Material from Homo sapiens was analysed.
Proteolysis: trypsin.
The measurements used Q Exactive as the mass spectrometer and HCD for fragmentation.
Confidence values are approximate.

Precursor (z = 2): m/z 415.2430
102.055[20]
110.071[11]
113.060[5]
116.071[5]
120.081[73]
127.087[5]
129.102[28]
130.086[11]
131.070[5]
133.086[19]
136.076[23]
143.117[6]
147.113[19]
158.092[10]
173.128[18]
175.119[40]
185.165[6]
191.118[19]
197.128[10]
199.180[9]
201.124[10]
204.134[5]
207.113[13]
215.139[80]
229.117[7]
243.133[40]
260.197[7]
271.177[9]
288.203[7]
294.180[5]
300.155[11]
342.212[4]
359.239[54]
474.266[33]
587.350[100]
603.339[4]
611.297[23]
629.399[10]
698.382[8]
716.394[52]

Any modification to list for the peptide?
None to report.

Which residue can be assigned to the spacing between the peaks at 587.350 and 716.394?
Delta = 129.044; match: glutamate (E) (residue mass 129.043).

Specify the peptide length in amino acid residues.
It contains 7 residues.

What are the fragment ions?
175.119 y1, 288.203 y2, 359.239 y3, 474.266 y4, 587.350 y5, 294.180 y5++, 716.394 y6, 243.133 b2, 158.092 y1-NH3, 271.177 y2-NH3, 342.212 y3-NH3, 698.382 y6-H2O, 215.139 a2, 201.124 int(LD-CO), 229.117 int(LD), 300.155 int(LDA), 102.055 immonium E

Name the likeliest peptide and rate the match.
#1 LELDALR: very high

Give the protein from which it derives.
Transcription factor MafF (MAFF, Q9ULX9), residues 102 to 108; it is shared, with other genes numbering 2.

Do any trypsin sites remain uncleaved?
There are none.